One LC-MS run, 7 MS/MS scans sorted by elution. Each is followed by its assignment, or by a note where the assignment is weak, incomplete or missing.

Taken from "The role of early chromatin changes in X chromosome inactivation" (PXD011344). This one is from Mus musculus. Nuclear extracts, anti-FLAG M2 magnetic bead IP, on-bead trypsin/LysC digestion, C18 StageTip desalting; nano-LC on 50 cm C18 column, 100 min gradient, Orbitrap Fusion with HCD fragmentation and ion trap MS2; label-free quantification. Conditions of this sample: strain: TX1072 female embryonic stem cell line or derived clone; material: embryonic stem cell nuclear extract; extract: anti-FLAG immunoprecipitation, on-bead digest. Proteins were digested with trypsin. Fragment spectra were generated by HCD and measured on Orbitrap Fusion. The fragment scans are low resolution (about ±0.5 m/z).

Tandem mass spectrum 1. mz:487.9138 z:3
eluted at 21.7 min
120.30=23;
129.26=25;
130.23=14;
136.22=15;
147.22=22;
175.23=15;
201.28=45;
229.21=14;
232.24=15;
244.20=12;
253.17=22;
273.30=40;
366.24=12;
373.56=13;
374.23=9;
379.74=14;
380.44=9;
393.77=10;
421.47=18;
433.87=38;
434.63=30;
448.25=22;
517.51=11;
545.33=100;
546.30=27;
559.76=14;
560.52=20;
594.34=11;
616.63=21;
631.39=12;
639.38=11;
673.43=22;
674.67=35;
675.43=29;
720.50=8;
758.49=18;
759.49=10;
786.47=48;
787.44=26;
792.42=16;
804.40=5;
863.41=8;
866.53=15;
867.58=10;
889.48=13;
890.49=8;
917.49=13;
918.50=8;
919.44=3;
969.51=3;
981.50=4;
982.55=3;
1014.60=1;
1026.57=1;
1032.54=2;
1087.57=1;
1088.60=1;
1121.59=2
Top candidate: LSNRPAFMPSEGR
Reliability: 90%
Fragment matches: y1 175.23 | y2 232.24 | y4 448.25 | y5 545.33 | y5 2+ 273.30 | y11 2+ 631.39 | y11 3+ 421.47 | y12 2+ 674.67 | b2 201.28 | b6 639.38 | b7 786.47 | b7 2+ 393.77 | b8 917.49 | b9 1014.60 | immonium F 120.30 | y5 13C 546.30 | b7 13C 787.44 | b8 13C 918.50

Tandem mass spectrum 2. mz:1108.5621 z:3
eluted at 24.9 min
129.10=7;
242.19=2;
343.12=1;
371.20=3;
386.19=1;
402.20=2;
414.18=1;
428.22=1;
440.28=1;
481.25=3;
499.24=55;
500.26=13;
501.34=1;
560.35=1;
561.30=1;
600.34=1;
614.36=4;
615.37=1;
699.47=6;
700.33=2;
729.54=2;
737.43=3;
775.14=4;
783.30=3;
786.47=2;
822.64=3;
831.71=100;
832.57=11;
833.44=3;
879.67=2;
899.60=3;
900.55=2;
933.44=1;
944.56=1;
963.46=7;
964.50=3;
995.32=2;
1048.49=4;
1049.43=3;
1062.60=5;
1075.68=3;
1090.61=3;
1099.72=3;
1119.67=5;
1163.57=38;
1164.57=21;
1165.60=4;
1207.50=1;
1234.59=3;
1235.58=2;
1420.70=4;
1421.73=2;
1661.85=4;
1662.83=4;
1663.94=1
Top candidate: none found

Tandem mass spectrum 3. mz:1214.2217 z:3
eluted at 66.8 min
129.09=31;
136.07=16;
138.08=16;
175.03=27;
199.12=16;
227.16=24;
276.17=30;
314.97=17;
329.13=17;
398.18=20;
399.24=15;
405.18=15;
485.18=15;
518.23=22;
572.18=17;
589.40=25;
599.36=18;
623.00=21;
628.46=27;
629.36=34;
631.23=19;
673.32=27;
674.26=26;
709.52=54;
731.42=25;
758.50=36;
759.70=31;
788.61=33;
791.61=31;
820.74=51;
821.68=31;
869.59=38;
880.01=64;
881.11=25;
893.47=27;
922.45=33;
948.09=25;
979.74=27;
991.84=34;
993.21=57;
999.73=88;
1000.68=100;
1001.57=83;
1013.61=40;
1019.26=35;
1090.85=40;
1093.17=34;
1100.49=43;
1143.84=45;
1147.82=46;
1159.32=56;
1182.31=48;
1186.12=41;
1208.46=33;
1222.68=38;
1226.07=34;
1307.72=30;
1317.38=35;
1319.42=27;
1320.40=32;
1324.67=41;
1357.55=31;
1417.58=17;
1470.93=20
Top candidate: ILFQEAPNGPGAEAPEEEELTPCSQEAEPYTHR with an M+1 precursor
Reliability: 60%
Also possible: ILFQEAPN[+0.9840]GPGAEAPEEEELTPCSQEAEPYTHR (30%)
The extra dalton could be deamidation or an isotope peak.
Fragment matches (best match): y1 175.03 | y5 673.32 | y11 1320.40 | y12 1417.58 | y12 2+ 709.52 | y26 3+ 948.09 | b2 227.16 | b5 631.23 | b13 1324.67 | b25 2+ 1319.42 | b4-NH3 485.18 | a2 199.12 | immonium Y 136.07

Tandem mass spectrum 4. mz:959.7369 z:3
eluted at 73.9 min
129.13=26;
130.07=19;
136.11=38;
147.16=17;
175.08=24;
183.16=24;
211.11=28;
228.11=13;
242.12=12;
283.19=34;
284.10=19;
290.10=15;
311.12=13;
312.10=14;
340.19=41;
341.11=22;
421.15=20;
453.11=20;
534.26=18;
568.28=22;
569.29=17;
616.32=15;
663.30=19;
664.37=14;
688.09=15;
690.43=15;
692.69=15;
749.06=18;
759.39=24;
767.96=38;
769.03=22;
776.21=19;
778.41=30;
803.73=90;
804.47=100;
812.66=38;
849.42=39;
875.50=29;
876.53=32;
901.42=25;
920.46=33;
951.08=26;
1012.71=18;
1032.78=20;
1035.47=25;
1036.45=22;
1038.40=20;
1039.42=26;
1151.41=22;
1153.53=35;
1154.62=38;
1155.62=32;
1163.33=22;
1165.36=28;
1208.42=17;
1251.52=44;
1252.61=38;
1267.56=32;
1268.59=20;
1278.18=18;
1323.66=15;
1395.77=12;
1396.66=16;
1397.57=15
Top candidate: GSTSSWTMGTEESPSVTDDAADEIMDR with an M+2 precursor
Reliability: 90%
Fragment matches: y1 175.08 | y2 290.10 | y3 421.15 | y4 534.26 | y5 663.30 | y6 778.41 | y7 849.42 | y8 920.46 | y9 1035.47 | y11 1251.52 | y14 2+ 767.96 | b16 2+ 812.66 | b3-H2O 228.11 | y11 13C 1252.61

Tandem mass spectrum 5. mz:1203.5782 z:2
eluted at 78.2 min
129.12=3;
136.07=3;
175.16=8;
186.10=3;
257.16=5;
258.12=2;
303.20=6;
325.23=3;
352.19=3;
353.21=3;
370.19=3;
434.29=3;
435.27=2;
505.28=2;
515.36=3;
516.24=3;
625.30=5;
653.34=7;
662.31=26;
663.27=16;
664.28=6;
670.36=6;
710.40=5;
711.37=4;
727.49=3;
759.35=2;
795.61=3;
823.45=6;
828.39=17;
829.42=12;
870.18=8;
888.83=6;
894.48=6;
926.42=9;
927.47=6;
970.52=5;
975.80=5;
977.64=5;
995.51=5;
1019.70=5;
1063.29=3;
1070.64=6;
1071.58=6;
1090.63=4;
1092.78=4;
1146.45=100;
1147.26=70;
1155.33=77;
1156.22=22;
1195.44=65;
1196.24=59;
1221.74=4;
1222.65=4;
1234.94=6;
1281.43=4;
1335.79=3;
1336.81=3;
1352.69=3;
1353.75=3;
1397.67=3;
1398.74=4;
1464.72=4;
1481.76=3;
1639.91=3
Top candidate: QGAIYHGLATLLNQPS[+79.9663]PMMQR
Reliability: 95%
Fragment matches: y1 175.16 | y2 303.20 | y3 434.29 | y5 662.31 | y7 926.42 | b2 186.10 | b3 257.16 | b4 370.19 | b6 670.36 | b7 727.49 | b13 1352.69 | y7-H3PO4 828.39 | y9-H3PO4 1070.64 | y12-H3PO4 1397.67 | y20-H3PO4 2+ 1090.63 | b4-H2O 352.19 | b4-NH3 353.21 | b5-H2O 515.36 | b6-NH3 653.34 | b7-NH3 710.40 | b8-NH3 823.45 | b9-NH3 894.48 | b10-NH3 995.51 | b12-NH3 1221.74 | b13-NH3 1335.79 | a5 505.28 | p-NH3 2+ 1195.44 | immonium Y 136.07 | y7 13C 927.47 | b13-NH3 13C 1336.81 | b13 13C 1353.75

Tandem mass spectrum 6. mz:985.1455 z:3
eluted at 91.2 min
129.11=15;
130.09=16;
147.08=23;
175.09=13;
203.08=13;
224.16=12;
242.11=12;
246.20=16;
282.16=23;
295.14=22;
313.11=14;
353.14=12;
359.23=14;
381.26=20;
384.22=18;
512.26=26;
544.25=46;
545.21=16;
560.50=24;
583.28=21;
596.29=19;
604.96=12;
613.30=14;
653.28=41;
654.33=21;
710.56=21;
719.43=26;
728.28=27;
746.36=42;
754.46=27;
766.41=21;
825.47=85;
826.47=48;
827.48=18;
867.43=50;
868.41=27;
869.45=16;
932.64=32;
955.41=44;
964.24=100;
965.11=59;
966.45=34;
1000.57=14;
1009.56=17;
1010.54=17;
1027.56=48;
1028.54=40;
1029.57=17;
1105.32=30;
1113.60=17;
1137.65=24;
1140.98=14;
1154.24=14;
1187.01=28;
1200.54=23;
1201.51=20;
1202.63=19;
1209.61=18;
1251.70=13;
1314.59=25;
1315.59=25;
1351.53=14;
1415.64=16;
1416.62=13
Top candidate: no peptide assigned

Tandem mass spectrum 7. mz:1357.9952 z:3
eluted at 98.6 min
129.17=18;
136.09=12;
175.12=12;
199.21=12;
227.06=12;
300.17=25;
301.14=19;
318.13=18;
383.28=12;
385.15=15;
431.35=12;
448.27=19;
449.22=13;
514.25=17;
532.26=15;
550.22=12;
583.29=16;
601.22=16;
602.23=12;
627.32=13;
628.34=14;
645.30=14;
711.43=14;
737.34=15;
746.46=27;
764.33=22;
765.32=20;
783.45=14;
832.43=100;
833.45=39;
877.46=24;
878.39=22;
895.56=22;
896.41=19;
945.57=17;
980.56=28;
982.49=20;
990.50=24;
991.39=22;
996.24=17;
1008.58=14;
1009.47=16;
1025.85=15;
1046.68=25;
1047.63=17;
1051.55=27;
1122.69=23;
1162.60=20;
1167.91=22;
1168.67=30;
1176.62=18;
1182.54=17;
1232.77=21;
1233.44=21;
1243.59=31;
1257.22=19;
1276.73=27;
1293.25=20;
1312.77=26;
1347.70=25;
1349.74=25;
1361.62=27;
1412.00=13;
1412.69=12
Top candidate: ESTLTSYIILQTEEKPSSLSTDGQ[+0.9840]DADDTLPSSIFGPK
Reliability: 50%
Also possible: ESTLTSYIILQTEEKPSSLSTDGQDADDTLPSSIFGPK with an M+1 precursor (10%); ESTLTSYIILQ[+0.9840]TEEKPSSLSTDGQDADDTLPSSIFGPK (10%)
Fragment matches (best match): y4 448.27 | y8 832.43 | y9 945.57 | y10 1046.68 | y12 1276.73 | y13 1347.70 | y23 2+ 1168.67 | y26 2+ 1361.62 | b3 318.13 | b4 431.35 | b5 532.26 | b8 895.56 | b9 1008.58 | y1-H2O 129.17 | b2-H2O 199.21 | b3-H2O 300.17 | b5-H2O 514.25 | b7-H2O 764.33 | b8-H2O 877.46 | b9-H2O 990.50 | a9 980.56 | immonium Y 136.09 | y8 13C 833.45 | y10 13C 1047.63